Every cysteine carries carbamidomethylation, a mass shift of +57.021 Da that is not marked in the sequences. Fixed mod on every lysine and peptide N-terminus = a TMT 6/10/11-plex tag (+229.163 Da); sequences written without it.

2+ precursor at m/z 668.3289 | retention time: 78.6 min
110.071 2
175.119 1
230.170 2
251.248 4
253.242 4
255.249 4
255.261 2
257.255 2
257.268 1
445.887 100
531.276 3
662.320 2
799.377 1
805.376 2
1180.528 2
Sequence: WDMHQYAR
Reliability: 90%
Elemental formula: C57[13C]4H87N16[15N]O15S | Error: +3.0 ppm | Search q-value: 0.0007
Interpreted peaks: {"imm(H)": 110.071, "y1": 175.119, "whole tag": 230.170, "b2": 531.276, "b3": 662.320, "b4": 799.377, "y6": 805.376}

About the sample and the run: The sample comes from Cyprinodon variegatus. Experimental condition: run type: fraction series; material: liver; sex: male; TMT mix: 5 ethinyl estradiol 100 ng/L pools and 5 solvent control (DMSO) pools; time: 7 days exposure. The digest was prepared with trypsin. Acquired on LTQ Orbitrap Elite.